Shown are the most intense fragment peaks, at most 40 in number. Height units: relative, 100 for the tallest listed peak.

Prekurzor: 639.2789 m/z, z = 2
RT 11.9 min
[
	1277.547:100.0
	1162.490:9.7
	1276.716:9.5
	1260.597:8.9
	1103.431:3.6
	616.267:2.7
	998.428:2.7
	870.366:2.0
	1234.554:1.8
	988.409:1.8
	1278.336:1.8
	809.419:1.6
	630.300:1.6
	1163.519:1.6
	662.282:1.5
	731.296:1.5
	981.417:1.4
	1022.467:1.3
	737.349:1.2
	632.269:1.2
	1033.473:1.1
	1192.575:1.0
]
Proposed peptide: DFQRDYYDR
Confidence: 99%
Modified residues: none; Calculated mass: 1276.5473 Da; Explained intensity: 73%; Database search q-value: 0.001; Protein: Heterogeneous nuclear ribonucleoproteins C1/C2 (HNRNPC, P07910); Species: Homo sapiens; Observed mass: 1276.543 Da; Residues whose order the peaks leave open: D1-R4
Peak annotations:
y4 616.267
b5 662.282
y5 731.296
y6-NH3 870.366
b7 988.409
y7-NH3 998.428
b8 1103.431
prec 1277.547

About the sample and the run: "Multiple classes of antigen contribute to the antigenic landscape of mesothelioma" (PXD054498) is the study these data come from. The biological material was derived from Homo sapiens. Recorded for this sample: material: pleural effusion cells; clinical group: epithelioid malignant pleural mesothelioma; extract: HLA class I peptides (W6/32 immunoprecipitation). Keep in mind that nobody digested this sample with a protease before measuring it. Run on Bruker Daltonics timsTOF series.